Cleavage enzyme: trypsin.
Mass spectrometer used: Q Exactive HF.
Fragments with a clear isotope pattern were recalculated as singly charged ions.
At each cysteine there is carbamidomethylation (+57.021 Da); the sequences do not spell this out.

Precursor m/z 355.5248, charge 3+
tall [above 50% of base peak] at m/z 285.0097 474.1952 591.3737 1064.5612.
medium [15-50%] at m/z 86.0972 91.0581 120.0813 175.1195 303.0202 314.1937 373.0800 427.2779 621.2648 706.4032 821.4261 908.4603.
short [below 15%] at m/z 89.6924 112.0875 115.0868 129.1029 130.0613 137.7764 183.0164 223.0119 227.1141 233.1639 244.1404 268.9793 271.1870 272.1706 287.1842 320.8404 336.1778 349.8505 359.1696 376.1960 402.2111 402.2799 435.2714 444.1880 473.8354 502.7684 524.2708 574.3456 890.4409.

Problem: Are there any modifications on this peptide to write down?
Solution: No, there is none to report.

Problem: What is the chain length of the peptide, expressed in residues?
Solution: Length: 8 residues.

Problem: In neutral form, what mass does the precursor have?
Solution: 1063.553 Da, which is the difference m/z − 1.00728 multiplied by 3.

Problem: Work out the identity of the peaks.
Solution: {"y1 +R": 175.12, "y4 +FLR": 591.37, "y5 +D": 706.40, "y6 +D": 821.43, "b2 +SR": 244.14, "b3 +D": 359.17, "b4 +D": 474.20, "b5 +F": 621.26, "b7 +LR": 890.44, "y2-NH3": 314.19, "y3-NH3": 427.28, "y4-NH3": 574.35, "y6-H2O++": 402.21, "b2-NH3": 227.11, "precursor-NH3+++": 349.85, "precursor": 1064.56, "Imm-L/I": 86.10, "Imm-R-NH3": 112.09, "Imm-F": 120.08}

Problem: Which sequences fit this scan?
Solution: SRDDFLRR (confidence 0.99)

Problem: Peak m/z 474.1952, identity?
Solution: m/z 474.1952 is identified as b4, representing the first 4 residues (SRDD), charge 1+.

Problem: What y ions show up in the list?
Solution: y1, y4, y5 and y6.

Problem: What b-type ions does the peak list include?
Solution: b2, b3, b4, b5 and b7.

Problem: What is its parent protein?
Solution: 60S ribosomal protein L21-A (BJF96_g8705, A0A2J8DQX4), residues 101 to 108.